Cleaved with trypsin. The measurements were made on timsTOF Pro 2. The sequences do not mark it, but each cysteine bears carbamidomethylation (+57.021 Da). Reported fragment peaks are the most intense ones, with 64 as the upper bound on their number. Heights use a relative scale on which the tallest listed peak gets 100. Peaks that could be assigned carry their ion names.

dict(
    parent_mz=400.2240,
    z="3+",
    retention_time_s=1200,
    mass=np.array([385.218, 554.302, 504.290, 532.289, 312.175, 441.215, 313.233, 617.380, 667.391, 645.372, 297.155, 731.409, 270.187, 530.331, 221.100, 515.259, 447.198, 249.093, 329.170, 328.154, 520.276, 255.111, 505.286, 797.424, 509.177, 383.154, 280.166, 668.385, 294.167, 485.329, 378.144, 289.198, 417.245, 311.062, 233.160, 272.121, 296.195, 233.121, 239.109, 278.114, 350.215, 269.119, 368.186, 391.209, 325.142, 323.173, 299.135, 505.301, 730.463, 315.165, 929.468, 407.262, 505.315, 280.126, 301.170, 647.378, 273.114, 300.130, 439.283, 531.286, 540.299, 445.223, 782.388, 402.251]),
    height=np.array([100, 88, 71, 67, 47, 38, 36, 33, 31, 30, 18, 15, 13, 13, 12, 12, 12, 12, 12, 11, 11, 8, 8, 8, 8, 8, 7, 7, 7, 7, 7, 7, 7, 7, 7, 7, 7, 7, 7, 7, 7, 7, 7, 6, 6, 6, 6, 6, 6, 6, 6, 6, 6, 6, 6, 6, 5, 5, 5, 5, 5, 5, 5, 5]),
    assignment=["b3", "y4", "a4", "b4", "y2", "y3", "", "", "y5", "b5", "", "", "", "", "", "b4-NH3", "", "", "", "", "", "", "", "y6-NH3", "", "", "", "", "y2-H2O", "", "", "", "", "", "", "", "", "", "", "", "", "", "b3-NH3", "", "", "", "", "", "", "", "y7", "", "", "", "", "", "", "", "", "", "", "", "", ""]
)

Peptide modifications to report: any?
None.

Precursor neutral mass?
(m/z − 1.00728) × 3 = 1197.650 Da.

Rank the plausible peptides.
LRDFLLEHR
Confidence: 99%